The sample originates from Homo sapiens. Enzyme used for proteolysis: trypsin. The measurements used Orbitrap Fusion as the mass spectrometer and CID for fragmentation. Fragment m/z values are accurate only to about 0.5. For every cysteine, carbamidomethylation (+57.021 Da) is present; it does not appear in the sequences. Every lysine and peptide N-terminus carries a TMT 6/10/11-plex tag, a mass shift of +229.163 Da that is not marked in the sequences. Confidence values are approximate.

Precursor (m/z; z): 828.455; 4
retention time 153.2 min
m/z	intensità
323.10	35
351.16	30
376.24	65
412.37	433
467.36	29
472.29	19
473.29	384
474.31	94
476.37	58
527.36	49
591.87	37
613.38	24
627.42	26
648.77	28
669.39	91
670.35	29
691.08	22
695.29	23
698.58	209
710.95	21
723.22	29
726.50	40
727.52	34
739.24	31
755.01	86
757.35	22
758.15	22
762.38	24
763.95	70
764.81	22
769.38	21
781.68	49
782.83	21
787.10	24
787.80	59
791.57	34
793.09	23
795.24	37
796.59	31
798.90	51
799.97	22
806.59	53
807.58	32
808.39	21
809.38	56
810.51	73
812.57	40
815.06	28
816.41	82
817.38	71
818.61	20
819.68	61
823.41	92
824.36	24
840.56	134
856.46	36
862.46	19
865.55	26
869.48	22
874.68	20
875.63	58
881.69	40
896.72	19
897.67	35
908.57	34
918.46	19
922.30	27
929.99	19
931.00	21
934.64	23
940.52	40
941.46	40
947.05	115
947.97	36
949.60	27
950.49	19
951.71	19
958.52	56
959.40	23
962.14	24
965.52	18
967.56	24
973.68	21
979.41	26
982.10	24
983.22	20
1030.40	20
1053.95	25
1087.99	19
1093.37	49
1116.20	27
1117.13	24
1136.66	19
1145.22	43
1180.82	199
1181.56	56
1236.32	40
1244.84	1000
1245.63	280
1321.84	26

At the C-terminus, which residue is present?
Lysine, symbol K.

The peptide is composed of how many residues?
Its length is 28 residues.

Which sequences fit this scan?
QVAVAELLENVGQVNEHDGGAQPGPVPK - strong, 90%

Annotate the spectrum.
1244.84,b22(2+)
412.37,y6(2+)
473.29,y2
698.58,b11(2+) or b5
1180.82,b21(2+)
840.56,b14(2+)
474.31,y2 iso1
823.41,y6
669.39,y4
816.41,y14(2+)
376.24,y1
958.52,y17(2+)
726.50,y5
940.52,b7
670.35,y4 iso1
627.42,b4
824.36,y6 iso1
1136.66,y10

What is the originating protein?
Wolframin (WFS1, O76024), residues 194 to 221.

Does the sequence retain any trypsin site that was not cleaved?
Missed sites: 0.

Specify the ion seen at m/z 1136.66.
That's y10 at m/z 1136.66, in other words the last 10 residues (GGAQPGPVPK), charge 1+.

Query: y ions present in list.
y1, y2, y4, y5, y6, y10, y14 and y17.